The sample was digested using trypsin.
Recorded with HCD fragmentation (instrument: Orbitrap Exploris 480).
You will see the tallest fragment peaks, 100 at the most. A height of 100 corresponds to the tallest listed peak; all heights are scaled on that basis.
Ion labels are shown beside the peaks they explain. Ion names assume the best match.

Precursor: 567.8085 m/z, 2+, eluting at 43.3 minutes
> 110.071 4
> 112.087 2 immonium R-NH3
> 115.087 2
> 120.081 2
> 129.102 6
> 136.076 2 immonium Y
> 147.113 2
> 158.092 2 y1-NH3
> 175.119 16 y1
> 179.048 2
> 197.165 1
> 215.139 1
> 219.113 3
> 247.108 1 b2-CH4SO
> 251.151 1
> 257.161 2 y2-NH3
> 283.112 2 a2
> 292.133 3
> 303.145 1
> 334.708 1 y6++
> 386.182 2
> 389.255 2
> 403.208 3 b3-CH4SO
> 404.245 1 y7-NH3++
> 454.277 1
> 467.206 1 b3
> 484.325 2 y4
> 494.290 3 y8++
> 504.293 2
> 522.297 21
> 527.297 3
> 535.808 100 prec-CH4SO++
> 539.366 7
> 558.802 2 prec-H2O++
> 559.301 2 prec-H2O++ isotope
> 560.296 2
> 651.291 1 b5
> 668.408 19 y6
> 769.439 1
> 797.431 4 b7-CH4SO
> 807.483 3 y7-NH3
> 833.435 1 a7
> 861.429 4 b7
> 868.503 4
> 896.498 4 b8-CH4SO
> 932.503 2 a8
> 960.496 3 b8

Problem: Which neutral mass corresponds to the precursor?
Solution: In daltons, 1133.602, from (m/z − 1.00728) × 2.

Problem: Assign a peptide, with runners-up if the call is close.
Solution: M[Oxidation]YRPSPLVR
How sure: confident

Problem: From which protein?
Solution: tryptophan synthase (GQ588_08295, A0A857DH23), residues 79 to 87.

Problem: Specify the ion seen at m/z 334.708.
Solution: m/z 334.708 = y6++; the last 6 residues (PSPLVR), charge 2+.